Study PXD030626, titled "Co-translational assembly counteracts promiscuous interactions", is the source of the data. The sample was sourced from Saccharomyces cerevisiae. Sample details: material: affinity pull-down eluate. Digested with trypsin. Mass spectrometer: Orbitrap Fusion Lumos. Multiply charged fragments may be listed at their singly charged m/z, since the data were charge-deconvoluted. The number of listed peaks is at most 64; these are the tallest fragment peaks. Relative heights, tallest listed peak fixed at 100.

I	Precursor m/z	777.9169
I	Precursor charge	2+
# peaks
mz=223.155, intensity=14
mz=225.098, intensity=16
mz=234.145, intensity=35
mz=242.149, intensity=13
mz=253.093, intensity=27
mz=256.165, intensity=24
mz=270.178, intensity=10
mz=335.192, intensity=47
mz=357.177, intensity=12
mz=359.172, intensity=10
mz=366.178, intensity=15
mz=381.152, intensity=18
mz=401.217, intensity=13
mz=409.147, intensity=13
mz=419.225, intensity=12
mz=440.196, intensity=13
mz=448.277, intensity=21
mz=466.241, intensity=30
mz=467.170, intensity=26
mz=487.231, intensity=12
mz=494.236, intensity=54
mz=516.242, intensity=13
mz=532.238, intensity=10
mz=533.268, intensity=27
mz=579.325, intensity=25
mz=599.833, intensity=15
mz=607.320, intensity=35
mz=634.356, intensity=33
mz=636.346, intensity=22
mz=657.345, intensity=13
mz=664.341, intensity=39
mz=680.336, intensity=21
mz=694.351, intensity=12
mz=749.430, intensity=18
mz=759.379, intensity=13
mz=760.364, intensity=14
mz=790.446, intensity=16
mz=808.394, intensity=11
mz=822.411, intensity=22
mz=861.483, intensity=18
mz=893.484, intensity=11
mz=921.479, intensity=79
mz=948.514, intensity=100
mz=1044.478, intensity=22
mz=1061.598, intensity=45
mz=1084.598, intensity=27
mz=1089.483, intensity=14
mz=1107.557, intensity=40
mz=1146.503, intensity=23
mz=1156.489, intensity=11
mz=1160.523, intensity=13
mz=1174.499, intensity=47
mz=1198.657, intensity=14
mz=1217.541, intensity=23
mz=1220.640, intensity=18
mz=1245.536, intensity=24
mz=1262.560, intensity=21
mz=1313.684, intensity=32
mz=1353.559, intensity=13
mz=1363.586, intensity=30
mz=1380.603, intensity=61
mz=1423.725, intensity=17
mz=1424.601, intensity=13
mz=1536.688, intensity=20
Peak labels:
948.51  y9
921.48  b9
494.24  b4
335.19  y3
1061.60  y10
1107.56  b10
234.15  y2
607.32  b5
634.36  y5
1313.68  y12
466.24  a4
253.09  int DH
579.33  a5
822.41  b8
448.28  y4
861.48  y8
381.15  int QDH
1220.64  b11
1423.73  y13-H2O
225.10  int DH-CO
790.45  y7
599.83  y11^2
366.18  int DHI
1198.66  y11
242.15  b2
657.35  y12^2
401.22  int WLT
694.35  b6
357.18  b3
893.48  a9
First choice: IQDHISAGVWLTSK
How sure: secure
Chemical formula: C70H111N19O21
Precursor mass error: -0.6 ppm
Share of listed intensity explained: 55%
Cleavages seen: 11 of 13
From protein: DNA-directed RNA polymerase I subunit RPA190 (RPA190, P10964)
Protein positions: 670-683
Neutral mass: 1553.819 Da
Termini: one end was not made by the enzyme
Order taken from the database: I1-Q2, S13-K14